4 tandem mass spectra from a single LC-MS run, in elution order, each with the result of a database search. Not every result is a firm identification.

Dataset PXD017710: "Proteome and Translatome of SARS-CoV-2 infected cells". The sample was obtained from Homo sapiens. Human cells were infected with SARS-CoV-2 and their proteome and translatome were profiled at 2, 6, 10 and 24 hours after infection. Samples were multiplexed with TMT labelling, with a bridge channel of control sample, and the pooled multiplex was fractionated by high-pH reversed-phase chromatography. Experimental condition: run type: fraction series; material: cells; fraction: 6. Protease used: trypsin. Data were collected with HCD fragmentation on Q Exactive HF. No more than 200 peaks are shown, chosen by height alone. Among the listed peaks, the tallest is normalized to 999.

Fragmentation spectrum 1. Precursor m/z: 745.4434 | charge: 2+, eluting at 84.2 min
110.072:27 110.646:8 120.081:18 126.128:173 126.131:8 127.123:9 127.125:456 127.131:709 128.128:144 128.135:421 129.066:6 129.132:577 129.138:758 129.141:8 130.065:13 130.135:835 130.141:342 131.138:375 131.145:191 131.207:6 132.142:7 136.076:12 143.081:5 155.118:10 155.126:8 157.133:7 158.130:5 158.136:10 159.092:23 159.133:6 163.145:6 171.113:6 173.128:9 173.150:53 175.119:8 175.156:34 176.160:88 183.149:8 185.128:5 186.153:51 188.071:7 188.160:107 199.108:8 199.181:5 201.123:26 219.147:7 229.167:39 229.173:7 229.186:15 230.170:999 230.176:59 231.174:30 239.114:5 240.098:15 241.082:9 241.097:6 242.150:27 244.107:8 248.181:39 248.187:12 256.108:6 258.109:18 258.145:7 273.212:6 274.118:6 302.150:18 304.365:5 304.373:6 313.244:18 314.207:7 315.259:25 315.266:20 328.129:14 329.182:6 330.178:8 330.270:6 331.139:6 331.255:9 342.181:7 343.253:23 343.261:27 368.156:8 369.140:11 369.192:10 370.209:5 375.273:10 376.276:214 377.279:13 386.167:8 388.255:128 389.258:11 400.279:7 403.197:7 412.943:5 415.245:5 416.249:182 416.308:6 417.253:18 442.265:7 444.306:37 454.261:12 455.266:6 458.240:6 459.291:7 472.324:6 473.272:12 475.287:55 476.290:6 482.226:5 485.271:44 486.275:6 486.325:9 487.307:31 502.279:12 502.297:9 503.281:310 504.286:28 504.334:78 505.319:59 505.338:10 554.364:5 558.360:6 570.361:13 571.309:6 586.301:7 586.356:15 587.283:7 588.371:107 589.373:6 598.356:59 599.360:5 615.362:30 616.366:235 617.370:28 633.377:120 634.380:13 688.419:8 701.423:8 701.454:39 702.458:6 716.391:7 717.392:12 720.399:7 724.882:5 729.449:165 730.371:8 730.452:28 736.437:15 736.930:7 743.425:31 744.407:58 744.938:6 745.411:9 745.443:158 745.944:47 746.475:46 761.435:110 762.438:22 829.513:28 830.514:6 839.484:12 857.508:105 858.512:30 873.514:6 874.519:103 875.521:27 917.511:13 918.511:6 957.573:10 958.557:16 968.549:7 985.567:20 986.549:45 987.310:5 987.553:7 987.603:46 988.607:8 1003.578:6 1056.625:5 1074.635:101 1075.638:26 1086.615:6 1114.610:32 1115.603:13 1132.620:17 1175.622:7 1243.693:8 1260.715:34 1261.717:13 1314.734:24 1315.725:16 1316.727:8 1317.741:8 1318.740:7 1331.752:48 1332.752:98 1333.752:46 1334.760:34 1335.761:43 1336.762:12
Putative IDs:
1) [TMT6plex]-WSLLQQ[Deamidated]QK[TMT6plex] (likely, 75%)
2) [TMT6plex]-WSLLQQQ[Deamidated]K[TMT6plex] (long shot, 20%)
These differ only in where the modification sits.
Marked peaks under the best match:
mz,ion
230.17,whole tag
130.14,tag reporter
129.14,tag reporter
127.13,tag reporter
129.13,tag reporter
127.13,tag reporter
128.14,tag reporter
131.14,tag reporter
130.14,tag reporter
503.28,b2
616.37,b3
376.28,y1
131.15,tag reporter
416.25,b1
126.13,tag reporter
729.45,b4
745.44,precursor^2
128.13,tag reporter
388.26,a1
633.38,y3
761.44,y4
588.37,a3
857.51,b5
874.52,y5
1074.64,y7
504.33,y2
598.36,b3-H2O
475.29,a2
745.94,precursor^2 13C
987.60,y6
986.55,b6
485.27,b2-H2O
701.45,a4
1114.61,b7
743.43,y4-H2O
487.31,y2-NH3
858.51,b5 13C
615.36,y3-H2O
231.17,whole tag 13C
730.45,b4 13C
617.37,b3 13C
829.51,a5
504.29,b2 13C
875.52,y5 13C
242.15,int(LQ)
1075.64,y7 13C
201.12,int(SL)
159.09,immonium W
762.44,y4 13C
417.25,b1 13C
258.11,int(QQ[Deamidated])
958.56,a6
736.44,precursor-H2O^2
634.38,y3 13C
377.28,y1 13C
1115.60,b7 13C
389.26,a1 13C
505.34,y2 13C
486.33,y2-H2O
173.13,int(SL-CO)
127.12,tag reporter
386.17,int(QQ[Deamidated]Q)
129.14,tag reporter
988.61,y6 13C
126.13,tag reporter
132.14,tag reporter 13C
736.93,precursor-NH3^2
987.55,b6 13C
442.27,int(SLLQ)
314.21,int(SLL)
968.55,b6-H2O
486.28,b2-H2O 13C
830.51,a5 13C
589.37,a3 13C
476.29,a2 13C
1086.62,a7
702.46,a4 13C
599.36,b3-H2O 13C
1056.63,y7-H2O

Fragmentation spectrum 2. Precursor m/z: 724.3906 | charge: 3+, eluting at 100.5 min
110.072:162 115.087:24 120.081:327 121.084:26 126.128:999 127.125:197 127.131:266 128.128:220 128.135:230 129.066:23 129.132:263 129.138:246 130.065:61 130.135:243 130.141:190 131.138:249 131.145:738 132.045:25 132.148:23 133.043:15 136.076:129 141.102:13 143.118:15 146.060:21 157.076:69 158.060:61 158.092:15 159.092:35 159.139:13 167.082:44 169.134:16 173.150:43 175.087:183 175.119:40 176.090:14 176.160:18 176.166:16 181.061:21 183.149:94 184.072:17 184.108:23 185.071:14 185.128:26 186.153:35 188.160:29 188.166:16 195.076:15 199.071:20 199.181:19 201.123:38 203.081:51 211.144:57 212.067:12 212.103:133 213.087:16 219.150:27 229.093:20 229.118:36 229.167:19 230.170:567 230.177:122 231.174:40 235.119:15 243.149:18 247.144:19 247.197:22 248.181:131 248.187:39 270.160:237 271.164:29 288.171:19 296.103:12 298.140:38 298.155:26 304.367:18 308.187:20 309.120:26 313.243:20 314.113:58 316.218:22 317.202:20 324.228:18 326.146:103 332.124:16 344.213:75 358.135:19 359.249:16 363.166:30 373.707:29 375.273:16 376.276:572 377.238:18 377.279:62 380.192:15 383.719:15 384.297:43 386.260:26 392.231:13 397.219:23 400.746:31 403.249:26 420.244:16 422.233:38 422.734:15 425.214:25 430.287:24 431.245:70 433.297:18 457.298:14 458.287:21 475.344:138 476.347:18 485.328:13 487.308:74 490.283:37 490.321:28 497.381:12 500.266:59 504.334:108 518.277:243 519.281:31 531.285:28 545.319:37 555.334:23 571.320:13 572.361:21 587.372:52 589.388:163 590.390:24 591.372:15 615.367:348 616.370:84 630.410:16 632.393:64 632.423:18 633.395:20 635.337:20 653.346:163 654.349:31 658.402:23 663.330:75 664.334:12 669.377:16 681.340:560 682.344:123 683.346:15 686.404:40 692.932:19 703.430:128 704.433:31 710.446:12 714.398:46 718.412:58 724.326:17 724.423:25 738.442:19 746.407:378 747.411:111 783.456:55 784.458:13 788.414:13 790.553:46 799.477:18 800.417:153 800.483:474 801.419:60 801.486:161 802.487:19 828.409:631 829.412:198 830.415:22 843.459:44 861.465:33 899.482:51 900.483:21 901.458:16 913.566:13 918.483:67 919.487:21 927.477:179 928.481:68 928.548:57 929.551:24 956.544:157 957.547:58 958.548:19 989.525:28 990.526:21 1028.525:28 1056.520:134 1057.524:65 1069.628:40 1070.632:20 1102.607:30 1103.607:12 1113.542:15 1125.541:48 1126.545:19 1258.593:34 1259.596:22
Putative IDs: unidentified

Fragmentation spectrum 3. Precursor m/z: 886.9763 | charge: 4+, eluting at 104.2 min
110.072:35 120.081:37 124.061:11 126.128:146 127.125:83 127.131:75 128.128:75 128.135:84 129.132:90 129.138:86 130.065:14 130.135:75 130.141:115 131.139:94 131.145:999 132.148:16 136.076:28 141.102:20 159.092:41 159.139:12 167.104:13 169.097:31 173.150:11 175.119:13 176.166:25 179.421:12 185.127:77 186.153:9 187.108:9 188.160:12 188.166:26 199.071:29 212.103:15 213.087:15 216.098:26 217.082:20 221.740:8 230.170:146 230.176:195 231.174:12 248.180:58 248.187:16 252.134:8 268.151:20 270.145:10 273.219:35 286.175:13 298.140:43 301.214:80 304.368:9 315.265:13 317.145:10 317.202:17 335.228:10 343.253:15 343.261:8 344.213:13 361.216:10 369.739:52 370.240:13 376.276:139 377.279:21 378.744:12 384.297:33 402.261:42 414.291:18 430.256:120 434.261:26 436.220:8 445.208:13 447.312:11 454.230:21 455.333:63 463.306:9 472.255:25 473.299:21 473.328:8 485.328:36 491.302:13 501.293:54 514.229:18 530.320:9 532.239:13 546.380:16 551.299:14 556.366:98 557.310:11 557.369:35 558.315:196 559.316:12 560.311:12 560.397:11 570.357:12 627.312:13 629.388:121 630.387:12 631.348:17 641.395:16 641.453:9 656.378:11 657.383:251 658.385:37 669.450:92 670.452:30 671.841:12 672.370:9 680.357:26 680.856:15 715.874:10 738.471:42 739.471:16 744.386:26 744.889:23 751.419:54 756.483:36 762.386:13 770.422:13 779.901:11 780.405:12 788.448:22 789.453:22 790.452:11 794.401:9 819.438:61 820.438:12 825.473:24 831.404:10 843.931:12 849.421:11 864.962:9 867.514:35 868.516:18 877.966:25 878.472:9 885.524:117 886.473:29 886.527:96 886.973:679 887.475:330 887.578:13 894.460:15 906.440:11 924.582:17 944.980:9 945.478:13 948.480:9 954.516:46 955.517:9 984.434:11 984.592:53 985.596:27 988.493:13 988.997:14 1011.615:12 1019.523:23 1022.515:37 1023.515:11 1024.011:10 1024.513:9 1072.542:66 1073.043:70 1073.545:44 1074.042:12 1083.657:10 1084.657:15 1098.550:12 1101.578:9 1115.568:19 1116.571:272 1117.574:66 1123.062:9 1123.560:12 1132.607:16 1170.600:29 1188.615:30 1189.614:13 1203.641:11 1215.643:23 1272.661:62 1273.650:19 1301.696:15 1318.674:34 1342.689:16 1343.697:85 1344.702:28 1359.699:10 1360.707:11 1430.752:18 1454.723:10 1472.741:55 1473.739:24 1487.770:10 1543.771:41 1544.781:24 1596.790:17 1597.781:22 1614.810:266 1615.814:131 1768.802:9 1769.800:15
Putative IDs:
1) [TMT6plex]-LAAAISEVVSQTPASTTQAGAPPRDTSQSDK[TMT6plex] at M+2 (near certain, 99%)
Chemical formula: C144[13C]8H254N40[15N]2O54
Marked peaks:
mz,ion
131.15,tag reporter
126.13,tag reporter
230.17,whole tag
376.28,y1
130.14,tag reporter
556.37,b4
131.14,tag reporter
669.45,b5
129.13,tag reporter
129.14,tag reporter
1343.70,y10-NH3 13C
128.14,tag reporter
127.13,tag reporter
128.13,tag reporter
127.13,tag reporter
130.14,tag reporter
1073.04,y19^2 13C
1072.54,y19^2
984.59,b8
1073.55,y19^2 13C2
738.47,b6-H2O
485.33,b3
756.48,b6
867.51,b7-H2O
557.37,b4 13C
670.45,b5 13C
886.47,precursor^4
1344.70,y10-NH3 13C2
985.60,b8 13C
680.36,y10^2
744.39,y12^2
744.89,y12^2 13C
377.28,y1 13C
1430.75,y11
868.52,b7-H2O 13C
414.29,b2
132.15,tag reporter 13C
739.47,b6-H2O 13C
1342.69,y10-NH3
343.25,b1
1084.66,b9 13C
680.86,y10^2 13C
989.00,y17^2 13C
988.49,y17^2
491.30,y2
945.48,y16^2 13C
231.17,whole tag 13C
780.41,y13^2 13C
1123.56,y20^2 13C
843.93,y14^2
1074.04,y19^2 13C3
671.84,y10-NH3^2
779.90,y13^2
1360.71,y10 13C
1083.66,b9
1487.77,y12
1359.70,y10
715.87,y11^2
1123.06,y20^2
641.45,a5
944.98,y16^2

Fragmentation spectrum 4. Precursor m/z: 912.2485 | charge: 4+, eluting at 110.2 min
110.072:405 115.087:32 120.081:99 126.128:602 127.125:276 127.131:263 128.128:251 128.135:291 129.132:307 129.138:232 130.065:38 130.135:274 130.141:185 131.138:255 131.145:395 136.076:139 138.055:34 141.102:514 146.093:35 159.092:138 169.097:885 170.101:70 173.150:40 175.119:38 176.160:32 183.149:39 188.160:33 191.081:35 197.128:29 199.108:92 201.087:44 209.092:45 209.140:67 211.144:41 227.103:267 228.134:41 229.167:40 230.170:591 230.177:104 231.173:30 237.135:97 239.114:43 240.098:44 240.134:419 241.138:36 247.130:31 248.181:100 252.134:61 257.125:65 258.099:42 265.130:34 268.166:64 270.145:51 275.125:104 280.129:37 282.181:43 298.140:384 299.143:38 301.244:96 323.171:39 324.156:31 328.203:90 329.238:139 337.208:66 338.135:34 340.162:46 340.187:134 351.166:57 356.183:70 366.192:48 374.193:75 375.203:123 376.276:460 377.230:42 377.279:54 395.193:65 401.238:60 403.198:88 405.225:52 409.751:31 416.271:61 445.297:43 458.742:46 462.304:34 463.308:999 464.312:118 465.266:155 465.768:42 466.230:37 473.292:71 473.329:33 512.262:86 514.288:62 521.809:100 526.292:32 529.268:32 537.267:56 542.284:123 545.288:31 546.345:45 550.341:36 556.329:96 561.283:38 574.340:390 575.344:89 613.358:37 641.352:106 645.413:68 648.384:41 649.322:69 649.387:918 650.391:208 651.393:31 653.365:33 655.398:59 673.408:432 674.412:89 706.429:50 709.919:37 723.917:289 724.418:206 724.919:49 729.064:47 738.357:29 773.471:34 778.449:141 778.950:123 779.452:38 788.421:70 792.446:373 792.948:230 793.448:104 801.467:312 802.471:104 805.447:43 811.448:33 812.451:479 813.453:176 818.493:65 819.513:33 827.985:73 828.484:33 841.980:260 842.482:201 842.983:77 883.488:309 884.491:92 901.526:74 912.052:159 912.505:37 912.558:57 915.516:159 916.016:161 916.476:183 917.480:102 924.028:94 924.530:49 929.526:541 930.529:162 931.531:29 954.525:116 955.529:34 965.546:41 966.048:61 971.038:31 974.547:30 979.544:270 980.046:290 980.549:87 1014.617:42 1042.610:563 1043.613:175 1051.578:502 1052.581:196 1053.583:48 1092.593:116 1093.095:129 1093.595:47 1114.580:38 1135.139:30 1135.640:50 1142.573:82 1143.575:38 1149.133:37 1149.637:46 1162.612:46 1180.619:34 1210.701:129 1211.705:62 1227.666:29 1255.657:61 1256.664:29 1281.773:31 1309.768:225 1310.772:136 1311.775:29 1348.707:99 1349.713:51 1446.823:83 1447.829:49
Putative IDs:
1) [TMT6plex]-VSGTVQQLPAVHHVFQPELPAEPAAYWSK[TMT6plex] at M+1 (near certain, 99%)
Chemical formula: C164[13C]8H260N40[15N]2O45
Marked peaks:
mz,ion
463.31,y2
649.39,y3
169.10,int(PA)
126.13,tag reporter
230.17,whole tag
1042.61,b8
929.53,b7
141.10,int(PA-CO)
1051.58,y7
812.45,y4
376.28,y1
673.41,b5
240.13,int(PAA)
110.07,immonium H
131.15,tag reporter
574.34,b4
298.14,int(PAE)
792.45,b13^2
801.47,b6
883.49,y5
129.13,tag reporter
128.14,tag reporter
980.05,b16^2 13C
723.92,b12^2
127.13,tag reporter
130.14,tag reporter
979.54,b16^2
227.10,int(PE)
127.13,tag reporter
841.98,b14^2
131.14,tag reporter
128.13,tag reporter
129.14,tag reporter
792.95,b13^2 13C
1309.77,b11
650.39,y3 13C
724.42,b12^2 13C
842.48,b14^2 13C
1052.58,y7 13C
130.14,tag reporter
813.45,y4 13C
1043.61,b8 13C
930.53,b7 13C
916.02,b15^2 13C
915.52,b15^2
136.08,immonium Y
329.24,b1
159.09,immonium W
1310.77,b11 13C
340.19,int(PEL)
1210.70,b10
1093.10,b18^2 13C
542.28,int(PAVHH)
375.20,int(VFQ)
464.31,y2 13C
1092.59,b18^2
954.53,y6
641.35,int(PAVHHV)
793.45,b13^2 13C2
802.47,b6 13C
275.13,int(HH)
1348.71,y10
120.08,immonium F
237.14,int(VH)
301.24,a1
556.33,b4-H2O
199.11,int(PE-CO)
884.49,y5 13C
575.34,b4 13C
674.41,b5 13C
403.20,int(PAAY)
980.55,b16^2 13C2
512.26,int(HVFQ)
1446.82,b12
842.98,b14^2 13C2
374.19,int(VHH)
901.53,a7
473.29,b3
170.10,int(PA) 13C
645.41,a5
209.14,int(VH-CO)
257.13,int(QQ)
395.19,int(PAEP)
268.17,int(PAV)
1211.71,b10 13C
416.27,b2
655.40,b5-H2O
537.27,int(PAEPAA)
377.28,y1 13C
405.23,int(PAVH)
1349.71,y10 13C
1447.83,b12 13C
724.92,b12^2 13C2
1053.58,y7 13C2
1093.60,b18^2 13C2
1162.61,y8-H2O
1149.64,b19^2 13C
209.09,int(PE-H2O)
546.35,a4
201.09,int(AE)
282.18,int(LPA)
445.30,a3
1014.62,a8
211.14,int(LP)
228.13,int(VQ)
183.15,int(LP-CO)
299.14,int(PAE) 13C
1149.13,b19^2
280.13,int(PAE-H2O)
466.23,int(PAEPA)
241.14,int(PAA) 13C
773.47,a6
1180.62,y8
955.53,y6 13C
653.37,b16^3
526.29,y7^2
651.39,y3 13C2
1281.77,a11
971.04,b16-NH3^2
247.13,int(HH-CO)
231.17,whole tag 13C
1311.78,b11 13C2
931.53,b7 13C2